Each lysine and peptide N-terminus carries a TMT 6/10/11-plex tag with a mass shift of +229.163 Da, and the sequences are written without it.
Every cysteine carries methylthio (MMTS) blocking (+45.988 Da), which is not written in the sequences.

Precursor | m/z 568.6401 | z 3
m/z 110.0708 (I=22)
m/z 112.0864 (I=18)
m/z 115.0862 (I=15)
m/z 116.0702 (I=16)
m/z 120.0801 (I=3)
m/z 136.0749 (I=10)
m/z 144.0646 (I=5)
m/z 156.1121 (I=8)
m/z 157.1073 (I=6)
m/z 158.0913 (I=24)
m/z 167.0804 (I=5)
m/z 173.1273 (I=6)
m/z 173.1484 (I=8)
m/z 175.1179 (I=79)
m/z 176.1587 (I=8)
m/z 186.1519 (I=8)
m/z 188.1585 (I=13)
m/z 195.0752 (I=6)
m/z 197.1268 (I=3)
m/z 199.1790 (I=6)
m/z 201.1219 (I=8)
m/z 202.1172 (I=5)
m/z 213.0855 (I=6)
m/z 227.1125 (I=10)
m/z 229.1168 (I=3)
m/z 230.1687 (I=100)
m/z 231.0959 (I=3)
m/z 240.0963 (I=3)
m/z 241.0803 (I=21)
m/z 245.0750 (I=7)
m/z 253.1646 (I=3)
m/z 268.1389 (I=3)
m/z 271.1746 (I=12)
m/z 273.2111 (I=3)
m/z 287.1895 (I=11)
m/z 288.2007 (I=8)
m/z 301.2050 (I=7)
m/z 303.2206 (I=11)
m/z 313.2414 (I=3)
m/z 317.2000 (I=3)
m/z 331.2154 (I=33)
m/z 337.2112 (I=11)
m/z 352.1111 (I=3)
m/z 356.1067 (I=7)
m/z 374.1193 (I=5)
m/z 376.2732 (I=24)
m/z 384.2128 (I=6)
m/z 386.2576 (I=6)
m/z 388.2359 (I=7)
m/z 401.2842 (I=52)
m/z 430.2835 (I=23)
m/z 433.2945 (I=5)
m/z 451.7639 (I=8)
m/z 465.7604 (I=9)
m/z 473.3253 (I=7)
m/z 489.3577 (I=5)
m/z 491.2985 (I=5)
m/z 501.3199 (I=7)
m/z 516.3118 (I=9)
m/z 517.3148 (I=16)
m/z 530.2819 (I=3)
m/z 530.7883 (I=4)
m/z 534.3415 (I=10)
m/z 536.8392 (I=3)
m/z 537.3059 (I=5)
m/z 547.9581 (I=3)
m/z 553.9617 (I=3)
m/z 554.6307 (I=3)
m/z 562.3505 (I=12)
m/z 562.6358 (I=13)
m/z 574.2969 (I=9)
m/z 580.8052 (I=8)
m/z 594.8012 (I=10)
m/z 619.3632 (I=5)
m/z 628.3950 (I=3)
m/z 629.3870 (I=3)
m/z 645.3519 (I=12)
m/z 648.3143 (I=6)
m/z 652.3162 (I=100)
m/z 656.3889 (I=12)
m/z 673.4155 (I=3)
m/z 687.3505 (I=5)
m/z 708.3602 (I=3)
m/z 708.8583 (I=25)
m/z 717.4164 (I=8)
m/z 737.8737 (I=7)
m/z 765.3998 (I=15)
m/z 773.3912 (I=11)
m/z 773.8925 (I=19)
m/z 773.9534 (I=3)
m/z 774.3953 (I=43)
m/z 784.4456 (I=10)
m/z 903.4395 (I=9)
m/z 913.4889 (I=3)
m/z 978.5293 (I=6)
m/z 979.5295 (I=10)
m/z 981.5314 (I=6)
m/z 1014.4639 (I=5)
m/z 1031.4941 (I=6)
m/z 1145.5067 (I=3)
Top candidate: TVSRQEEEDLLR 0.99
Modified residues: only the fixed ones
Monoisotopic mass: 1702.9053 Da
Precursor error: -4.0 ppm
Bond coverage: 11 of 11
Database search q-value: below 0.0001
Order not shown by the fragments: none
Fragment ions: 112.0864 (immonium R-NH3), 157.1073 (y1-H2O), 158.0913 (y1-NH3), 175.1179 (y1), 201.1219 (int. DL-CO), 229.1168 (int. DL), 230.1687 (cleaved tag), 245.0750 (int. ED), 271.1746 (y2-NH3), 288.2007 (y2), 303.2206 (a1), 331.2154 (b1), 337.2112 (b4 2+), 356.1067 (int. EED-H2O), 374.1193 (int. EED), 401.2842 (y3), 430.2835 (b2), 465.7604 (b6 2+), 516.3118 (y4), 517.3148 (b3), 530.2819 (b7 2+), 530.7883 (b7 2+ 13C), 562.6358 (prec-H2O 3+), 594.8012 (b8 2+), 645.3519 (y5), 652.3162 (b9 2+), 656.3889 (b4-NH3), 673.4155 (b4), 687.3505 (y11 2+), 708.8583 (b10 2+), 765.3998 (b11 2+), 774.3953 (y6), 784.4456 (b5-NH3), 903.4395 (y7), 913.4889 (b6-NH3), 1014.4639 (y8-NH3), 1031.4941 (y8)

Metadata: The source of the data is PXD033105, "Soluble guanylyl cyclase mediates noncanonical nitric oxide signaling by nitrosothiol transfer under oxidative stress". Species in the dataset: Mus musculus and Rattus norvegicus. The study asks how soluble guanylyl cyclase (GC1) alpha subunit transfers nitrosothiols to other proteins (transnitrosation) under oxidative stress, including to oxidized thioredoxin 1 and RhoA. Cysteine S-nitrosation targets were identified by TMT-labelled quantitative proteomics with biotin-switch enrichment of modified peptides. Protease: trypsin. These spectra were measured on Q Exactive HF.